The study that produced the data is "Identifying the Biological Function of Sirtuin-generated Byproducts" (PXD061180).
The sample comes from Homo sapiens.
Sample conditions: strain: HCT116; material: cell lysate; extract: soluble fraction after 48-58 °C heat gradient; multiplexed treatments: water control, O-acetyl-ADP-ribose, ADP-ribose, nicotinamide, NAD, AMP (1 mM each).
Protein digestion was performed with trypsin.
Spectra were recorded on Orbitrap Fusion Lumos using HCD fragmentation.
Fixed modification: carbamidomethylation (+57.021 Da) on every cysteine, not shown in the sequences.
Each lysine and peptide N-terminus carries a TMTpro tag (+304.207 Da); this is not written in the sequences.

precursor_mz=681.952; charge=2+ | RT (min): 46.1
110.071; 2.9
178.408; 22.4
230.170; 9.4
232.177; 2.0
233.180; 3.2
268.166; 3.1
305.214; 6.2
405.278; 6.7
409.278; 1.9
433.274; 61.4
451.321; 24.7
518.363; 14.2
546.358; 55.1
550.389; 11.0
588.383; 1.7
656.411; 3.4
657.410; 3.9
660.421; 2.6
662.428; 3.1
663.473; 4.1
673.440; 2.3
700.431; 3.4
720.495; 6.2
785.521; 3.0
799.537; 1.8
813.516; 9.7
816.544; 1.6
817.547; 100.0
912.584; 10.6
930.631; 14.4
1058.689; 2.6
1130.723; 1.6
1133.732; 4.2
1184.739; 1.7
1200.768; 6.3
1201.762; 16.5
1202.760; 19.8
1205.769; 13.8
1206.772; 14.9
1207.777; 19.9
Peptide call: QIPGLVK (almost certain)
Mods: only the fixed ones; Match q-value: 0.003; Protein match: Clustered mitochondria protein homolog (CLUH, O75153); Location: 754-760; Organism: Homo sapiens; Observed mass: 1361.889 Da; Termini: one end was not made by the enzyme; Order not fixed by the main ion series: none
Matched peaks:
268.17,int(IPG)
305.21,tag ion
405.28,a1
409.28,y5^2
433.27,b1
451.32,y1
518.36,a2
546.36,b2
550.39,y2
663.47,y3
673.44,precursor-NH3^2
700.43,b4
720.50,y4
785.52,a5
813.52,b5
817.55,y5
912.58,b6
930.63,y6